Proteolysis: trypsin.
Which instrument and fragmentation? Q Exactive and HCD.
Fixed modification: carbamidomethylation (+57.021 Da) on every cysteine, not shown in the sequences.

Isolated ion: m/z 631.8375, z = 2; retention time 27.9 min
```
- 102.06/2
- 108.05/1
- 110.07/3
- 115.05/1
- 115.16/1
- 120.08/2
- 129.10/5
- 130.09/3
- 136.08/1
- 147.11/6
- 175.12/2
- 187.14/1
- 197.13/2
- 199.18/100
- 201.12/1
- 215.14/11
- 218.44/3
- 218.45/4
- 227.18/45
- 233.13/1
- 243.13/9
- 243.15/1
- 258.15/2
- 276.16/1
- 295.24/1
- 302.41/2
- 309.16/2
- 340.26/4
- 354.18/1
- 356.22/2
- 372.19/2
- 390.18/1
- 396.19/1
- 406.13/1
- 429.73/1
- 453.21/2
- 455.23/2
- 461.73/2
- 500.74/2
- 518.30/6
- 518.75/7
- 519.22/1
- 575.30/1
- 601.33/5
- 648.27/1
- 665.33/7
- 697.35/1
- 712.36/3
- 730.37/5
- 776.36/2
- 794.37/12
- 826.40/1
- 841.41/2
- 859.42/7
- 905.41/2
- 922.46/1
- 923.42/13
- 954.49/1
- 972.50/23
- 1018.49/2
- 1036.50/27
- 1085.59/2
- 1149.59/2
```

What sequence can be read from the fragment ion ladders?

The precursor, m/z 631.8375 with charge state 2+, has neutral mass 1261.660 Da.

y-ion ladder, read starting at the C-terminus, from H2O plus a proton (19.018):
y1 147.11: +128.09 = K
y2 276.16: +129.05 = E
y 518.30: +242.14 = possibly E + L/I, or K + N (order not shown)
y 665.33: +147.03 = M(+15.99)
y 794.37: +129.04 = E
y 923.42: +129.05 = E
y 1036.50: +113.08 = L/I
y 1149.59: +113.09 = L/I
Between the last y ion and the whole peptide (MH+): 113.08 = L/I

b ions read from the N-terminal end; the starting point is a proton (1.007):
b2 227.18: +226.17 = maybe L/I + L/I
b3 340.26: +113.08 = L/I

These singly charged ions give only part of the sequence: LLLEEM[+15.9949](242.14 Da)EK. Any L could be I.

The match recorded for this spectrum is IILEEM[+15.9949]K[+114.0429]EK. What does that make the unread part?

- K[+114.0429]: calculated 242.138, observed 242.14
The peptide's calculated mass is 1261.659 Da.

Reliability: 99%
Fragment annotation: y1 = 147.11, y2 = 276.16, y3 = 518.30, y4 = 665.33, y5 = 794.37, y6 = 923.42, y7 = 1036.50, y7^2+ = 518.75, y8 = 1149.59, y8^2+ = 575.30, b2 = 227.18, b3 = 340.26, y1-H2O = 129.10, y1-NH3 = 130.09, y2-H2O = 258.15, y4-CH4SO = 601.33, y5-CH4SO = 730.37, y5-H2O = 776.36, y6-CH4SO = 859.42, y6-H2O = 905.41, y6-H2O^2+ = 453.21, y7-CH4SO = 972.50, y7-H2O = 1018.49, y8-CH4SO = 1085.59, a2 = 199.18, internal LE-CO = 215.14, internal LE = 243.13, internal K[+114.0429]E-H2O = 354.18, internal ILE = 356.22, internal K[+114.0429]E = 372.19, internal M[+15.9949]K[+114.0429] = 390.18, internal EEM[+15.9949] = 406.13, immonium E = 102.06